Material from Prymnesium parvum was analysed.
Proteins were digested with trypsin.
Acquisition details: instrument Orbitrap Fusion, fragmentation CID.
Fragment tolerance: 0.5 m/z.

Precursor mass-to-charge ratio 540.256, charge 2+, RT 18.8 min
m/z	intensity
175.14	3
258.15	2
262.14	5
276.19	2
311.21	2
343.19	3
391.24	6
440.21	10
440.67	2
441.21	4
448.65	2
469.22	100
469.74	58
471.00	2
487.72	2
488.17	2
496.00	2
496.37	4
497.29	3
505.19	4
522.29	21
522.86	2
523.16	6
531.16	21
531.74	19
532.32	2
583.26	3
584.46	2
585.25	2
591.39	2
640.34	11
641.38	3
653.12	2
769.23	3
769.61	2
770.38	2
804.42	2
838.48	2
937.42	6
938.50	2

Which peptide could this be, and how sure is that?
AAPAEGSGYTR (very high, 99%)

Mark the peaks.
* 175.14 = y1
* 276.19 = y2
* 496.37 = y4
* 583.26 = y5
* 640.34 = y6
* 769.23 = y7
* 937.42 = y9
* 469.22 = y9^2+
* 311.21 = b4
* 440.21 = b5
* 497.29 = b6
* 804.42 = b9
* 531.16 = prec-18^2+
* 938.50 = y9 M+1